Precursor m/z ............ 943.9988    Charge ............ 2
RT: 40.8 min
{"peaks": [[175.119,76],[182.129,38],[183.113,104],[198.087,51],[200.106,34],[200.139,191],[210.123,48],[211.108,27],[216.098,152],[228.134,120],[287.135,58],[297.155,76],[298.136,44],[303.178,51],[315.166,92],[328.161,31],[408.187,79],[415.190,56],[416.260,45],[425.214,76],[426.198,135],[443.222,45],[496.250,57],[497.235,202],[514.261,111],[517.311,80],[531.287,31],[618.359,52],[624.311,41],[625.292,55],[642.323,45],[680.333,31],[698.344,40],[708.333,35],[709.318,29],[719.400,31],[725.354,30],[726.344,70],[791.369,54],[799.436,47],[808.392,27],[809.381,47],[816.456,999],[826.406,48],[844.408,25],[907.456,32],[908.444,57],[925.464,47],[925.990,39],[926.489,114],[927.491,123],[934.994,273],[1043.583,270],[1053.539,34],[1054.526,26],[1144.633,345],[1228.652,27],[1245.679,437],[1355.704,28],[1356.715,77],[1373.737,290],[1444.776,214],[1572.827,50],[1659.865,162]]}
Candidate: QVSQAQTTVQPTTTLQR
Confidence: 0.99
Modifications: none; Calculated mass: 1885.9858 Da; Mass error: -1.4 ppm; Intensity explained: 86%; Bonds covered: 14 of 16; From protein: TATA-box binding protein associated factor 4 (Taf4, E9QAP7); Residues: 484-500; Species: Mus musculus; Order not fixed by the main ion series: Q1-V2, V9-Q10
Ion assignments: 175.119 [y1] | 198.087 [internal SQ-H2O] | 200.139 [a2] | 210.123 [b2-H2O] | 211.108 [b2-NH3] | 216.098 [internal SQ] | 228.134 [b2] | 287.135 [internal SQA] | 297.155 [b3-H2O] | 298.136 [b3-NH3] | 303.178 [y2] | 315.166 [b3] | 328.161 [internal QAQ] | 415.190 [internal SQAQ] | 416.260 [y3] | 425.214 [b4-H2O] | 426.198 [b4-NH3] | 443.222 [b4] | 496.250 [b5-H2O] | 497.235 [b5-NH3] | 514.261 [b5] | 517.311 [y4] | 618.359 [y5] | 624.311 [b6-H2O] | 625.292 [b6-NH3] | 642.323 [b6] | 719.400 [y6] | 725.354 [b7-H2O] | 726.344 [b7-NH3] | 799.436 [y7-NH3] | 816.456 [y7] | 826.406 [b8-H2O] | 844.408 [b8] | 927.491 [y8-NH3] | 934.994 [parent-H2O++] | 1043.583 [y9] | 1053.539 [b10-H2O] | 1144.633 [y10] | 1228.652 [y11-NH3] | 1245.679 [y11] | 1356.715 [y12-NH3] | 1373.737 [y12] | 1444.776 [y13] | 1572.827 [y14] | 1659.865 [y15]

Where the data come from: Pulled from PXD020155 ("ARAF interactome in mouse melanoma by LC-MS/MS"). The specimen is from Mus musculus. The sample: strain: NRAS-mutated mouse melanoma cells; material: cultured melanoma cells; medium: HAM F-12 with 10% fetal bovine serum; extract: anti-ARAF immunoprecipitation, on-bead tryptic digest. Peptides were produced with trypsin as the protease. Recorded with HCD fragmentation (instrument: Q Exactive HF-X).